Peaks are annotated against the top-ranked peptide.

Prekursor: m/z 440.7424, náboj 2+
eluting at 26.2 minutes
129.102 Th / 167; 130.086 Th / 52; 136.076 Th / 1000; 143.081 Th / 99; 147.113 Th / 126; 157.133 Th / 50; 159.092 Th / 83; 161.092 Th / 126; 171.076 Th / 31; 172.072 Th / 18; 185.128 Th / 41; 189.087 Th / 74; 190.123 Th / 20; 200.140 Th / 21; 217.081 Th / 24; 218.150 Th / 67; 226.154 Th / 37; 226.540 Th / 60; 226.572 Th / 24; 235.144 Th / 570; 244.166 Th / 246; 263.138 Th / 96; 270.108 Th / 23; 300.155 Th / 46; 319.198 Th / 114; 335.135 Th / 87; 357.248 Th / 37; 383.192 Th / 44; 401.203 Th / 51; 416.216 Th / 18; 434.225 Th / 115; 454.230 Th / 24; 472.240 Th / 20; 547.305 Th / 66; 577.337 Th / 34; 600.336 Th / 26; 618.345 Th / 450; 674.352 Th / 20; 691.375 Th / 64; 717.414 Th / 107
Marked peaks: 147.11 y1 +K; 218.15 y2 +A; 319.20 y3 +T; 434.23 y4 +D; 547.31 y5 +I; 618.35 y6 +A; 717.41 y7 +V; 263.14 b2 +YV; 129.10 y1-H2O; 130.09 y1-NH3; 200.14 y2-H2O; 416.22 y4-H2O; 600.34 y6-H2O; 235.14 a2; 157.13 int(AI-CO); 185.13 int(AI); 189.09 int(DT-CO); 217.08 int(DT); 300.16 int(AID); 401.20 int(AIDT); 136.08 immonium Y
Top hit: YVAIDTAK
Chance of being right: 99%
Modified residues: none
Calculated mass: 879.4702 Da
Share of listed intensity explained: 75%
Cleavages seen: 7 of 7
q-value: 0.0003
Protein: D-Lysine 5,6-aminomutase alpha subunit (Ferpe_0545, H9UAZ0)
Position in protein: 425-432
Species: Fervidobacterium pennivorans
Observed mass: 879.470 Da
Order taken from the database: none

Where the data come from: Sample species: Fervidobacterium pennivorans DSM 9078. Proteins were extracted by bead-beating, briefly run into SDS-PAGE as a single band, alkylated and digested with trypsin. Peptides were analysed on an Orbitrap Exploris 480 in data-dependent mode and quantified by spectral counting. Conditions of this sample: strain: DSM 9078; genome: CP003260. Protease for the digest: trypsin. Analysis was carried out on Orbitrap Exploris 480.